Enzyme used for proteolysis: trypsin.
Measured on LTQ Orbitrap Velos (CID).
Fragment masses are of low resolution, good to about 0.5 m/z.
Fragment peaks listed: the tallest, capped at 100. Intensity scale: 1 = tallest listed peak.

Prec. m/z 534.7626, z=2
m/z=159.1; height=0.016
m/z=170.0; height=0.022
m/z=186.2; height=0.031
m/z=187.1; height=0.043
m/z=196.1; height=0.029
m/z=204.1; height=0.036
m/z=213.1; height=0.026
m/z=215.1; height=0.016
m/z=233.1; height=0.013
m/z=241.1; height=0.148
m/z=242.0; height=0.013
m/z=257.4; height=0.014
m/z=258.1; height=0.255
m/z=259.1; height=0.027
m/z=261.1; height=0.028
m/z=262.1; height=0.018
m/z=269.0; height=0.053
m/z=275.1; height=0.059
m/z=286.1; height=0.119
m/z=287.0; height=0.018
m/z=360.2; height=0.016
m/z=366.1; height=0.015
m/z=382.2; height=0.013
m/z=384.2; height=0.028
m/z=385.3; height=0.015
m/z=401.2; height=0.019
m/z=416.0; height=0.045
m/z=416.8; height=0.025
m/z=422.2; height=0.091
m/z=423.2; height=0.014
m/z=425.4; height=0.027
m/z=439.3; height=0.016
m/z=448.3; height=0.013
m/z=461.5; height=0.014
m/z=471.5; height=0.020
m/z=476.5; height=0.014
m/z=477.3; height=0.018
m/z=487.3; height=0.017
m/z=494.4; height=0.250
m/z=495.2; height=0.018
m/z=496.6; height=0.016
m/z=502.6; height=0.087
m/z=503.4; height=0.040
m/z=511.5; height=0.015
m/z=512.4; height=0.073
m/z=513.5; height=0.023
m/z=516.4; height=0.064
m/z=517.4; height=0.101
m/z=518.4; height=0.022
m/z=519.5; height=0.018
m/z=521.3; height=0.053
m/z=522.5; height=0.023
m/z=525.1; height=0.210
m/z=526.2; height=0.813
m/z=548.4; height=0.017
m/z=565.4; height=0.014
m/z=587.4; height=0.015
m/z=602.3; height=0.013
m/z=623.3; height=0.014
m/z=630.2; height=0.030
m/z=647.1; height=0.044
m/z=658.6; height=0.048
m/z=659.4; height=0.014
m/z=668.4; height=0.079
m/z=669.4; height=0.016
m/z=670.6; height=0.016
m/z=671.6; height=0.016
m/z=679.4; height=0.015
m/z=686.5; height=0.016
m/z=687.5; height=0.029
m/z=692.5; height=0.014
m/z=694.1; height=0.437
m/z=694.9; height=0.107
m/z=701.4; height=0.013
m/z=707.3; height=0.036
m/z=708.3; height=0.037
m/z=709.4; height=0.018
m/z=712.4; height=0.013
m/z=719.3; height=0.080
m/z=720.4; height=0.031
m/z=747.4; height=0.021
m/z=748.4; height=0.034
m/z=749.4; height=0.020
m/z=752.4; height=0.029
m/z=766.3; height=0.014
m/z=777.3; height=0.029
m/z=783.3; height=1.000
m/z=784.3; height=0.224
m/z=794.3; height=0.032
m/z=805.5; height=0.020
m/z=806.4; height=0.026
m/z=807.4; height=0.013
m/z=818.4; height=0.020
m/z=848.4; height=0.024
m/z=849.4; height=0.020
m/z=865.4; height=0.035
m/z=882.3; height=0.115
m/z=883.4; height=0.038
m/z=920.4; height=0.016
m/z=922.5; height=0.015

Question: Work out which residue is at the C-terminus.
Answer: K, lysine.

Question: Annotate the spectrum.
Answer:
* 204.1 = y2
* 275.1 = y3
* 422.2 = y4
* 521.3 = y5
* 261.1 = y5(2+)
* 668.4 = y6
* 783.3 = y7
* 882.3 = y8
* 286.1 = b2
* 647.1 = b5
* 794.3 = b6
* 186.2 = y2-H2O
* 187.1 = y2-NH3
* 258.1 = a2 or y3-NH3
* 423.2 = y4 M+1
* 522.5 = y5 M+1
* 669.4 = y6 M+1
* 784.3 = y7 M+1
* 883.4 = y8 M+1

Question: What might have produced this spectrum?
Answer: WVDM[Oxidation]VFAGK 0.99

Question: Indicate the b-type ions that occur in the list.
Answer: b2, b5 and b6.

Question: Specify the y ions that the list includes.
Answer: y2, y3, y4, y5, y6, y7 and y8.